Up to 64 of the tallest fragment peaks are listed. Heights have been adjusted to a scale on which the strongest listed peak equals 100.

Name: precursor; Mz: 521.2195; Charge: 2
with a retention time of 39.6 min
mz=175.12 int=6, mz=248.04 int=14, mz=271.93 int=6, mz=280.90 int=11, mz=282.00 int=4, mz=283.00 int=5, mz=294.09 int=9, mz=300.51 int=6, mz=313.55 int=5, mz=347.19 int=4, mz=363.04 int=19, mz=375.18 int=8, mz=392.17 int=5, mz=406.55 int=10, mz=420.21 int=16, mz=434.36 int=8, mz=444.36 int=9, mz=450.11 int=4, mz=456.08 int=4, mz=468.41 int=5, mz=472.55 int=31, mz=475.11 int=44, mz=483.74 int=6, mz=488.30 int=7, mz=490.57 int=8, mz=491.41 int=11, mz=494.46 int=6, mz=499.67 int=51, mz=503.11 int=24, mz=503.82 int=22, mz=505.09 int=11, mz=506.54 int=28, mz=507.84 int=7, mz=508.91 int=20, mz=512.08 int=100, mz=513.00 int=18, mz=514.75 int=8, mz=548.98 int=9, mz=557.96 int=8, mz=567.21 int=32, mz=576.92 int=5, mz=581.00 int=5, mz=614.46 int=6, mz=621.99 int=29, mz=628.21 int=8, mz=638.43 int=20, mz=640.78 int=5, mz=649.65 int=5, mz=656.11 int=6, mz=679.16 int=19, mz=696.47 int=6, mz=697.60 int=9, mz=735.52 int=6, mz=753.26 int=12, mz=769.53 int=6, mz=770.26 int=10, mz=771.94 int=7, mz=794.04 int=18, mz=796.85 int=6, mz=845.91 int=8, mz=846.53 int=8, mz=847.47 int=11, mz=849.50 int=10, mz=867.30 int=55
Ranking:
1) (carb)-MNDAFGDTK: strong, 90%
Modifications: carbamylation on the N-terminus; Calculated mass: 1040.4233 Da; Cleavages seen: 6 of 8; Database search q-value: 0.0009; Taxon: Mus musculus; Precursor neutral mass: 1040.424 Da; Residues whose order the peaks leave open: D3-A4, T8-K9
Annotated peaks:
y2	248.04
y3	363.04
y4	420.21
y5	567.21
y7	753.26
y8	867.30
b1	175.12
b4	475.11
b6	679.16
b2-NH3	271.93
precursor-H2O^2+	512.08

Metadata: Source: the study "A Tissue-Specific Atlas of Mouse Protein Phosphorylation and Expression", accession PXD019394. Sample organism: Mus musculus. Tissue protein extracts separated by SDS-PAGE (65 µg), gel slices digested in-gel with trypsin; phosphopeptides enriched by SCX fractionation and IMAC; LC-MS/MS on LTQ-Velos-Orbitrap. Conditions of this sample: run type: fraction series; material: testis; extract: phosphopeptides, SCX-IMAC enrichment; fraction: 3. Digest: trypsin. The experiment used CID for fragmentation. The fragment scans are low resolution (about ±0.5 m/z).